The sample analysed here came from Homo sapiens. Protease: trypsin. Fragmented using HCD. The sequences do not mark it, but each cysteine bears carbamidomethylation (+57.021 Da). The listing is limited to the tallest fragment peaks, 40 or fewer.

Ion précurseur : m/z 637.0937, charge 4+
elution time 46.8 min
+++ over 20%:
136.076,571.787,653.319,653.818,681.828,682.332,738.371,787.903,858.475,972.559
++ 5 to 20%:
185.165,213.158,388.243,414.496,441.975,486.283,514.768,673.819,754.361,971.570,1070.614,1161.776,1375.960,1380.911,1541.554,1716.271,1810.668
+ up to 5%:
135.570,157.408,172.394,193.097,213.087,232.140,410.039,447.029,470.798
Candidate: APVKYGELIVLGYNGSLPNGDRGR 0.90
Monoisotopic mass: 2544.3449 Da
Mass error: +0.3 ppm
Explained intensity: 80%
Species: Homo sapiens
Peak assignments: {"232.140": "y2", "388.243": "y3", "514.768": "y10²⁺", "571.787": "y11²⁺", "653.319": "y12²⁺", "681.828": "y13²⁺", "738.371": "y14²⁺", "787.903": "y15²⁺", "858.475": "b8", "971.570": "b9", "486.283": "b9²⁺", "1070.614": "b10", "754.361": "y7-NH3", "185.165": "int IV-CO", "213.158": "int IV", "136.076": "imm(Y)", "653.818": "y12²⁺+i", "682.332": "y13²⁺+i"}